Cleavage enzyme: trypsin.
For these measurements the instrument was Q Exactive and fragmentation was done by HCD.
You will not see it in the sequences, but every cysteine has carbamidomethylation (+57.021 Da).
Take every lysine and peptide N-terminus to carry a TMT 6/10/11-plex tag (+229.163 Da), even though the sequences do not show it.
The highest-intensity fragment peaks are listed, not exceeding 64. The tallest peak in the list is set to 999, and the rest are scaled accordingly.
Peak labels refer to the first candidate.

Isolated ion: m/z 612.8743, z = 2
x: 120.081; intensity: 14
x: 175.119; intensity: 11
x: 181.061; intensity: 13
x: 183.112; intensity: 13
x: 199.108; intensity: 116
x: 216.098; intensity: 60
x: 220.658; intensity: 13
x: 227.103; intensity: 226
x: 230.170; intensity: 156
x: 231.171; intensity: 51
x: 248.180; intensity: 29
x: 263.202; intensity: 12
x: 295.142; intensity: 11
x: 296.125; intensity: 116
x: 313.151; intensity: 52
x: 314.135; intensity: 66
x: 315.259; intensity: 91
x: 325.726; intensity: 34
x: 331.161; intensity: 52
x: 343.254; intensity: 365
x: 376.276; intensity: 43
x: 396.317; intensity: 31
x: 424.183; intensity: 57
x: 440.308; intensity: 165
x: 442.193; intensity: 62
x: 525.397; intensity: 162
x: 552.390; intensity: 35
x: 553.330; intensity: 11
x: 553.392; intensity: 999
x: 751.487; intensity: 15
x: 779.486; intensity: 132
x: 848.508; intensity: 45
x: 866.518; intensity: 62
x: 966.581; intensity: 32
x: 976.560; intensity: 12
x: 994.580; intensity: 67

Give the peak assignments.
231.171 -> y2, 343.254 -> b1, 440.308 -> b2, 553.392 -> b3, 779.486 -> b5, 866.518 -> b6, 994.580 -> b7, 848.508 -> b6-H2O, 976.560 -> b7-H2O, 315.259 -> a1, 525.397 -> a3, 751.487 -> a5, 966.581 -> a7, 199.108 -> int(PE-CO), 216.098 -> int(SQ), 227.103 -> int(PE), 296.125 -> int(PES-H2O), 314.135 -> int(PES), 442.193 -> int(PESQ), 230.170 -> tag ion

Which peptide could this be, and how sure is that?
LPIPESQVI (prob. 99%)

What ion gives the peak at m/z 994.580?
The peak at m/z 994.580 is b7: the first 7 residues (LPIPESQ), charge 1+.

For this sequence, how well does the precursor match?
Calc. m/z 612.8737, error +1.0 ppm.